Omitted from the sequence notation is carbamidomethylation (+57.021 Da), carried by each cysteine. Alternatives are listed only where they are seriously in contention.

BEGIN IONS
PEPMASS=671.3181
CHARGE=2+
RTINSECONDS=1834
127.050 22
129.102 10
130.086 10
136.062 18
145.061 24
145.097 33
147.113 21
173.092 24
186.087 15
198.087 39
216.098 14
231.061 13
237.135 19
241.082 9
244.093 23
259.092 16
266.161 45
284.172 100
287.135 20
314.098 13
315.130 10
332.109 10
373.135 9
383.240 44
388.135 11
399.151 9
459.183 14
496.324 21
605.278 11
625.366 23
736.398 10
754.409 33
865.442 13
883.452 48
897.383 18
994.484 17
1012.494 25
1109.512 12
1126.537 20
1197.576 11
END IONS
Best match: (carb)-TANEEEEIVHK, probability 99%
Modifications: carbamylation on the N-terminus; Calculated monoisotopic mass: 1340.6208 Da; Precursor error: +0.6 ppm; Explained intensity: 78%; Protein: Protein-lysine N-trimethyltransferase SMYD5 (SMYD5, Q6GMV2); Location: 197-207; Organism: Homo sapiens; Residues whose order the peaks leave open: none
Fragment assignments:
| m/z | ion |
|---|---|
| 129.102 | y1-H2O |
| 130.086 | y1-NH3 |
| 145.061 | b1 |
| 147.113 | y1 |
| 186.087 | AN internal |
| 198.087 | b2-H2O |
| 216.098 | b2 |
| 237.135 | VH internal |
| 241.082 | EE-H2O internal |
| 244.093 | NE internal |
| 259.092 | EE internal |
| 266.161 | y2-H2O |
| 284.172 | y2 |
| 315.130 | ANE internal |
| 373.135 | NEE internal |
| 383.240 | y3 |
| 388.135 | EEE internal |
| 459.183 | b4 |
| 496.324 | y4 |
| 625.366 | y5 |
| 736.398 | y6-H2O |
| 754.409 | y6 |
| 865.442 | y7-H2O |
| 883.452 | y7 |
| 994.484 | y8-H2O |
| 1012.494 | y8 |
| 1109.512 | y9-NH3 |
| 1126.537 | y9 |
| 1197.576 | y10 |

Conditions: Organism: Homo sapiens. Recorded for this sample: clinical group: histologically normal; time: adult; material: CD4+ T cells; extract: basic reversed-phase peptide fractionation; method: basic reversed-phase fractionation, LTQ Orbitrap Elite; fraction: 13. Proteins were cut into peptides with trypsin. Acquired with HCD fragmentation.